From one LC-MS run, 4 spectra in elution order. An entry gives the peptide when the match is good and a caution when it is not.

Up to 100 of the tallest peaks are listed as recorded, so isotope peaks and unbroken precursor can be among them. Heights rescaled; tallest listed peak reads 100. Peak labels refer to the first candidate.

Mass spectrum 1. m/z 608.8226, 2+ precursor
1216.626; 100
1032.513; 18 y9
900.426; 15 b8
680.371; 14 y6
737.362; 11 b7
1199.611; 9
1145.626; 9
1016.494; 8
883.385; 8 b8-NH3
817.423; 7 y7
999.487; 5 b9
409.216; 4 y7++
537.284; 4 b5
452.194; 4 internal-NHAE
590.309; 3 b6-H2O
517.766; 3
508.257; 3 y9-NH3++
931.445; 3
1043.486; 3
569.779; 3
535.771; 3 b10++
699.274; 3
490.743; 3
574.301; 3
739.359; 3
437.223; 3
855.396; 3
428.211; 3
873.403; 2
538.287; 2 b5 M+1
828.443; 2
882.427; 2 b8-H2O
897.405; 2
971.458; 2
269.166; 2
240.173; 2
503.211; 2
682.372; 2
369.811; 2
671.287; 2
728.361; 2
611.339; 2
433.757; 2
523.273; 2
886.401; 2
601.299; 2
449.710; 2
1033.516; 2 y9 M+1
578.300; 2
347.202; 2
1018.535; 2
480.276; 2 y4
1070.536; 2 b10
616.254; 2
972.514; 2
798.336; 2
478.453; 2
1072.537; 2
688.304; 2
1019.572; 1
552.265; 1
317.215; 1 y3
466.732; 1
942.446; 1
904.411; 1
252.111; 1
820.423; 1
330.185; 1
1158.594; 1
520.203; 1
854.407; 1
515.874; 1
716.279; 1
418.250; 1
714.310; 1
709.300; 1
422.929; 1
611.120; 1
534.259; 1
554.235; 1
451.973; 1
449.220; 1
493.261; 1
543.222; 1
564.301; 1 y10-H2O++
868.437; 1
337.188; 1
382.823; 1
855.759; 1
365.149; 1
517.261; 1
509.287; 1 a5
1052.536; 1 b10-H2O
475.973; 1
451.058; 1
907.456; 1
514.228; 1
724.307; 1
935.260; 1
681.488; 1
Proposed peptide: ALTNHAEYVAK - confident
Precursor error: +4.8 ppm
Precursor neutral mass: 1215.631 Da
Cleavage: one end was not made by the enzyme

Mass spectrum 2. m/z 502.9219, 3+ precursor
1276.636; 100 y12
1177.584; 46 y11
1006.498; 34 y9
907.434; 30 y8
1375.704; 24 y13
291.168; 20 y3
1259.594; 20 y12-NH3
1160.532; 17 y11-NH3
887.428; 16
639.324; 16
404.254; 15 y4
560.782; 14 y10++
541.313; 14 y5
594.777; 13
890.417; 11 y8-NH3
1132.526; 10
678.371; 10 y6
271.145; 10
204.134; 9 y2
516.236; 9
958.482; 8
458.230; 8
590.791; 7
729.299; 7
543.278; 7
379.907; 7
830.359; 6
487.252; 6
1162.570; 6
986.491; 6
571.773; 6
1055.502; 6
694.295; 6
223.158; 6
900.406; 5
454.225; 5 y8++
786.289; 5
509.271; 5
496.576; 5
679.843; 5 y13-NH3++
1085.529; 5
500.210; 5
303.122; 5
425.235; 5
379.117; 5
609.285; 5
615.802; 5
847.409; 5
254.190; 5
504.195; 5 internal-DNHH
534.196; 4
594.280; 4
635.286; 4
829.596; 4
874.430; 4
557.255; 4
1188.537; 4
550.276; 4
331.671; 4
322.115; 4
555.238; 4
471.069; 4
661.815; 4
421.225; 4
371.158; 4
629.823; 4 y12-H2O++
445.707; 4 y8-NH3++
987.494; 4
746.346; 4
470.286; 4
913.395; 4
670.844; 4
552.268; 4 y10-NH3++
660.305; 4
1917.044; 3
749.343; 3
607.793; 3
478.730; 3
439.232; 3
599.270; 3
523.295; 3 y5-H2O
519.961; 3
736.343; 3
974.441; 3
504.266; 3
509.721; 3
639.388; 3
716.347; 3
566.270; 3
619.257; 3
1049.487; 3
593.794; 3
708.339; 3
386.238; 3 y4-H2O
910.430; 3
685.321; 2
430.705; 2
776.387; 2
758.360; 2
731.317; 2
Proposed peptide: MVVGNVDNHHLSGK - confident
Precursor error: +2.0 ppm
Precursor neutral mass: 1505.744 Da
Cleavage: one end was not made by the enzyme

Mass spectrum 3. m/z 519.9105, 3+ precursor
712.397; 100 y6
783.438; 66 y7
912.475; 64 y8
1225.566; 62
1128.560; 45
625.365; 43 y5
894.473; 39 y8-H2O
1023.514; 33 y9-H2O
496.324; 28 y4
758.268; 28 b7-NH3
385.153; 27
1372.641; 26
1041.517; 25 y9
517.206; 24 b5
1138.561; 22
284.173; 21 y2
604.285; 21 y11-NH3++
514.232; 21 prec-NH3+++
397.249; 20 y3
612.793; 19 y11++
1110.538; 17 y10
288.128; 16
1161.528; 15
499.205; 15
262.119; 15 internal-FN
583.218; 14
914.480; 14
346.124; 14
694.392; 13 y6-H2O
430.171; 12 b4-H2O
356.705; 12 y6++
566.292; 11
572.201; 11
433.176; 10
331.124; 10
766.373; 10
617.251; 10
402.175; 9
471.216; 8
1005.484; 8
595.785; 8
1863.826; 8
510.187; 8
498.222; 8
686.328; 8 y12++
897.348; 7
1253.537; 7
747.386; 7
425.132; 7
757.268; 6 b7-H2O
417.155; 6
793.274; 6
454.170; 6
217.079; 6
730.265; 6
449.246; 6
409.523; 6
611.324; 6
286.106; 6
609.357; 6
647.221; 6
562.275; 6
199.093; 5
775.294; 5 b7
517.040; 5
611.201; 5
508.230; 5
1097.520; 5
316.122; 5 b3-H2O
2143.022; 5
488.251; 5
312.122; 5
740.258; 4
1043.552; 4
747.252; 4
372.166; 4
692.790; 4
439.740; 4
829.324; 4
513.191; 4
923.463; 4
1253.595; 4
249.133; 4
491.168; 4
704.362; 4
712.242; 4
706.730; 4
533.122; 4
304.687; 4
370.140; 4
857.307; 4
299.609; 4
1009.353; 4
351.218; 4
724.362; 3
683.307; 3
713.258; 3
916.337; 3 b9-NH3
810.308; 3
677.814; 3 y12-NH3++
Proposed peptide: EGFNS[Dehydrated]EEASEVIHK - tentative; else EGFNSE[Dehydrated]EASEVIHK - doubtful
Precursor neutral mass: 1556.710 Da

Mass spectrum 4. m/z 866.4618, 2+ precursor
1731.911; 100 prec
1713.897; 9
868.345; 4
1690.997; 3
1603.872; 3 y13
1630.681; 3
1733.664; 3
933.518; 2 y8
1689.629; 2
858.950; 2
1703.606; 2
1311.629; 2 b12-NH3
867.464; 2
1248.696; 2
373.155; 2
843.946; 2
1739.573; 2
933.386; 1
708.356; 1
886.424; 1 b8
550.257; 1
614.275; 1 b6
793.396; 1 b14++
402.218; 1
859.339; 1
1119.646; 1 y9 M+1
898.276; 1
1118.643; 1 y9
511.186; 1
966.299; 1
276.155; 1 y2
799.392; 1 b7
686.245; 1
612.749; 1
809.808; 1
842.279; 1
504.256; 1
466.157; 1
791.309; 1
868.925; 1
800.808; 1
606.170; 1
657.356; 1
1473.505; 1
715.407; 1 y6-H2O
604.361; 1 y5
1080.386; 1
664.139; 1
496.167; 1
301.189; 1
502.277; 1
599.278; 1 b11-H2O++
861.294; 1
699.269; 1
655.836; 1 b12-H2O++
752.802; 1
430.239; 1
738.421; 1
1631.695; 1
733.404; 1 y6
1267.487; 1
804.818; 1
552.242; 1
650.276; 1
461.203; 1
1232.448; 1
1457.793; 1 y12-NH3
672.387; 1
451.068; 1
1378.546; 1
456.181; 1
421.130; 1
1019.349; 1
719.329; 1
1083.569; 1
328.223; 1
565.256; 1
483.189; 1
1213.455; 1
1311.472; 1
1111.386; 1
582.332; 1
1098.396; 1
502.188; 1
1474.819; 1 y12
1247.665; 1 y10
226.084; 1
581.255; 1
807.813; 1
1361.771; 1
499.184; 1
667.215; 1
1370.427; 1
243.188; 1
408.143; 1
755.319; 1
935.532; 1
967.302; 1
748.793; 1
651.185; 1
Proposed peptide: GAENLEK[Carbamidomethyl]SLESLKEK - tentative
Precursor neutral mass: 1730.909 Da

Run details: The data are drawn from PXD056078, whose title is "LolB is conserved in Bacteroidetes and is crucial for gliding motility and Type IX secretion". Species of origin: Flavobacterium johnsoniae. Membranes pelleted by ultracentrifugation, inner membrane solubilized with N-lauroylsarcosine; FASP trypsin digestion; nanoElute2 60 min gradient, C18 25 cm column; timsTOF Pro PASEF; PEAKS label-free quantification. Proteins were proteolysed with trypsin. Spectra were acquired on timsTOF Pro.